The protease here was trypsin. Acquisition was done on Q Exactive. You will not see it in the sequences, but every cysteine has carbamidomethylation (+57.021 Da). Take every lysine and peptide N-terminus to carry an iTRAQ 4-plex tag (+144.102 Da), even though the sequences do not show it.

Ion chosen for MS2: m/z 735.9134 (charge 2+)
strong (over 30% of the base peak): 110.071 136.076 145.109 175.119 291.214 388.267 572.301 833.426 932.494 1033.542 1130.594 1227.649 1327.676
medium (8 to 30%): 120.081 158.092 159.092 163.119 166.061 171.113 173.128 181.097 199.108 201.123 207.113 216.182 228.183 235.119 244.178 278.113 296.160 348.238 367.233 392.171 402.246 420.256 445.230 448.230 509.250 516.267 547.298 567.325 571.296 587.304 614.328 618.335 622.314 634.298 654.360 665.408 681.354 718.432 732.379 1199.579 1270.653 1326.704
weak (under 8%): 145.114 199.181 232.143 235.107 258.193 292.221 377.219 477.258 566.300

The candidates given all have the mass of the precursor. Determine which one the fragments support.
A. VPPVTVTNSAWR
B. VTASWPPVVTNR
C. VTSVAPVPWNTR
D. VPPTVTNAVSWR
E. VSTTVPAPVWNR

Choice D (VPPTVTNAVSWR). Number of matched b and y ions: 7 for A, 4 for B, 4 for C, 12 for D and 4 for E.

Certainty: 99%
Peaks accounted for:
1227.649,y11
145.109,cleaved tag
1130.594,y10
175.119,y1
833.426,y7
1033.542,y9
932.494,y8
614.328,y11(2+)
732.379,y6
216.182,a1
448.230,y3
159.092,W immonium
244.178,b1
158.092,y1-NH3
618.335,y5
547.298,y4
296.160,int PPT